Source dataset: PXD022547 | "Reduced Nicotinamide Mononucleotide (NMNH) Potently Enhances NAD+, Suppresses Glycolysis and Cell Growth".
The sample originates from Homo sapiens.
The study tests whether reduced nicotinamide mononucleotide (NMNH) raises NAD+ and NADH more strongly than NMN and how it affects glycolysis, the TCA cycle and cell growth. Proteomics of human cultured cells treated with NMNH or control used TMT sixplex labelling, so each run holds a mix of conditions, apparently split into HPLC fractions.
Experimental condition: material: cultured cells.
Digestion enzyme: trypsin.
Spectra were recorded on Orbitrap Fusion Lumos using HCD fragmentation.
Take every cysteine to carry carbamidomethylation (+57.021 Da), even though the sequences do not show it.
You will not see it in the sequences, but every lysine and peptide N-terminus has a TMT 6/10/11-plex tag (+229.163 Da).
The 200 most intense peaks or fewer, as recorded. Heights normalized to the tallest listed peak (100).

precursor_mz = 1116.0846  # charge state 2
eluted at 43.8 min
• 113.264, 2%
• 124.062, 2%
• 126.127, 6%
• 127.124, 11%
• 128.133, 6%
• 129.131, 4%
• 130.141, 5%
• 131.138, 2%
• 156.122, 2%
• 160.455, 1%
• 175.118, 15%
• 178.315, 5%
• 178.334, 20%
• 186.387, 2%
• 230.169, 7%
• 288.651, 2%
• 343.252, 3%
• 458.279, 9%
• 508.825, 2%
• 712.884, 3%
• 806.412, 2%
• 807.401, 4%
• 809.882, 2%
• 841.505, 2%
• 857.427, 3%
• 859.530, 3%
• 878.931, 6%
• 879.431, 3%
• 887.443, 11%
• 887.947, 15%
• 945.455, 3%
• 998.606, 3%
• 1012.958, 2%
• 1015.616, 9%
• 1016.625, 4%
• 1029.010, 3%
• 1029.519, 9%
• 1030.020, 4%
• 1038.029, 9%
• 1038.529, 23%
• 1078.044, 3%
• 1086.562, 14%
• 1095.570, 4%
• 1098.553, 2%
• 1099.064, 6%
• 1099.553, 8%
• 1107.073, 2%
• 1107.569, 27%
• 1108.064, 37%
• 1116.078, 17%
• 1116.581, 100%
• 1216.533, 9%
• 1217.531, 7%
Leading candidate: IDYGEYMDKNNVRR [fairly confident]
Precursor mass error: -1.1 ppm | Matched intensity: 46% | Bond coverage: 5 of 13 | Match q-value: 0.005 | From protein: Single-stranded DNA-binding protein, mitochondrial (SSBP1, Q04837) | Species: Homo sapiens | Observed mass: 2230.155 Da | Residues the ladder does not order: Y3-E5, Y6-D8, K9-R13
Peak annotations: [(175.12, "y1"), (712.88, "y9++"), (887.44, "y12++"), (343.25, "b1"), (458.28, "b2"), (807.40, "b5"), (1216.53, "b8"), (998.61, "y6-NH3"), (878.93, "y12-NH3++"), (1107.07, "prec-H2O++"), (1107.57, "prec-NH3++"), (1116.08, "prec++"), (230.17, "cleaved tag"), (126.13, "reporter ion"), (127.12, "reporter ion"), (128.13, "reporter ion"), (129.13, "reporter ion"), (130.14, "reporter ion"), (131.14, "reporter ion"), (879.43, "y12-NH3++ M+1"), (887.95, "y12++ M+1"), (1108.06, "prec-NH3++ M+1"), (1217.53, "b8 M+1")]